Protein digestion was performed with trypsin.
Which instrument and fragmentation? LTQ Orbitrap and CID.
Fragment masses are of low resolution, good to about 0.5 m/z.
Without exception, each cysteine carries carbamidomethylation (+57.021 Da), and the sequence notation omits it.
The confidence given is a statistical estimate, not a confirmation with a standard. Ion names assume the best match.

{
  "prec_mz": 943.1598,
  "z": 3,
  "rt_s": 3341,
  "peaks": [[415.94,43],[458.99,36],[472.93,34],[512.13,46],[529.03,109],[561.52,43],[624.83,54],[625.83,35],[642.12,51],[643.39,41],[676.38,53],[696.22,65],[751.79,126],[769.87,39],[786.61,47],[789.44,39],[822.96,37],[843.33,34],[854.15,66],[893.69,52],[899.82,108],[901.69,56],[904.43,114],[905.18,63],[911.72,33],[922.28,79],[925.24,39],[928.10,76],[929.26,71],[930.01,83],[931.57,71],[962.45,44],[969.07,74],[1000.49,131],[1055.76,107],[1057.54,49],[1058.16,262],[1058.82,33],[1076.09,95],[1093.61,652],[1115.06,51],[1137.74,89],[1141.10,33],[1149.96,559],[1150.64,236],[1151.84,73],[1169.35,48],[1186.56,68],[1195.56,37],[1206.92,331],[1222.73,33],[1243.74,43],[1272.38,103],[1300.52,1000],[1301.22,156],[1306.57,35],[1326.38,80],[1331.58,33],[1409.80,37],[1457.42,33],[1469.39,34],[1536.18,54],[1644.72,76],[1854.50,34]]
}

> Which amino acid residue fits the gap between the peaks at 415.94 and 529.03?
The interval measures 113.09 and matches leucine or isoleucine (L/I), residue mass 113.08.

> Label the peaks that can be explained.
y_8 at 904.43 | y_13²⁺ at 751.79 | y_18²⁺ at 1000.49 | y_19²⁺ +D at 1058.16 | y_20²⁺ +A at 1093.61 | y_21²⁺ +L at 1149.96 | y_22²⁺ +I at 1206.92 | y_23²⁺ +M at 1272.38 | y_24²⁺ +G at 1300.52 | b_4 at 415.94 | b_5 +I at 529.03 | b_6 +L at 642.12 | b_13 at 1326.38 | b_18²⁺ at 962.45 | b_20²⁺ +DL at 1076.09 | b_22²⁺ +DA at 1169.35 | b_5-NH3 at 512.13 | b_7-NH3 at 696.22 | b_9-NH3 at 925.24

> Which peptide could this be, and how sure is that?
NIGMILADNELAANLEKIDLDAVESR, 99%

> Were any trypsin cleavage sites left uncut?
1; cleavage was missed after K17.

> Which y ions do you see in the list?
y8, y13, y18, y19, y20, y21, y22, y23 and y24.